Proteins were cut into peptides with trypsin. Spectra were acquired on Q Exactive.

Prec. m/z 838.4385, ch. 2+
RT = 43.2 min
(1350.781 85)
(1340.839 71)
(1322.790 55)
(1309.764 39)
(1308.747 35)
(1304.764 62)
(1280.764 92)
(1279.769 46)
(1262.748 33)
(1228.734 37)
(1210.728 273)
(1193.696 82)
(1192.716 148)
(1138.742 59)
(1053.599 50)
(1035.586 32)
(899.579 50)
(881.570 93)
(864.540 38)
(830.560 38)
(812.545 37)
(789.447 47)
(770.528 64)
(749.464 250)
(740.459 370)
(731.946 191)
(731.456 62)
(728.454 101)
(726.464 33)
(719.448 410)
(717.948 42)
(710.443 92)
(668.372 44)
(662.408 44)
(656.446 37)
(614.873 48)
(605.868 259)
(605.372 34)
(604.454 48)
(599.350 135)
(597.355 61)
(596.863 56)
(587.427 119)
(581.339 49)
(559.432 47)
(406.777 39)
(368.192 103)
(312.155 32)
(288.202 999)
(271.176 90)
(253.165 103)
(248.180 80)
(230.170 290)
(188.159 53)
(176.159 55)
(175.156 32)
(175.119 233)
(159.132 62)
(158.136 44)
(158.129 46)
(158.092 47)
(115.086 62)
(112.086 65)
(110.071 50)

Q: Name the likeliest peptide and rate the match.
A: [TMT6plex]-K[TMT6plex]S[Phospho]RS[Phospho]PVDLR
Chance of being right: 0.99

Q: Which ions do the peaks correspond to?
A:
* 175.12 = y1
* 288.20 = y2
* 599.35 = y5
* 587.43 = b1
* 158.09 = y1-NH3
* 271.18 = y2-NH3
* 581.34 = y5-H2O
* 668.37 = y6-H3PO4
* 656.45 = b2-H3PO4
* 812.55 = b3-H3PO4
* 559.43 = a1
* 789.45 = prec-H3PO4++
* 312.16 = internal PVD
* 112.09 = immonium R-NH3
* 230.17 = whole tag

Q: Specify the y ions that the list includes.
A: y1, y2 and y5.

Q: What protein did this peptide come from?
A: Serine/threonine-protein kinase PRP4 homolog (PRP4K, Q13523), residues 291 to 299.

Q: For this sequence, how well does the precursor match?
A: The error is 0.0 ppm, given a calculated m/z of 838.4385.

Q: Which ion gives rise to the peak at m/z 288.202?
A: m/z: 288.202 | Ion: y2 | Description: the last 2 residues (LR), charge 1+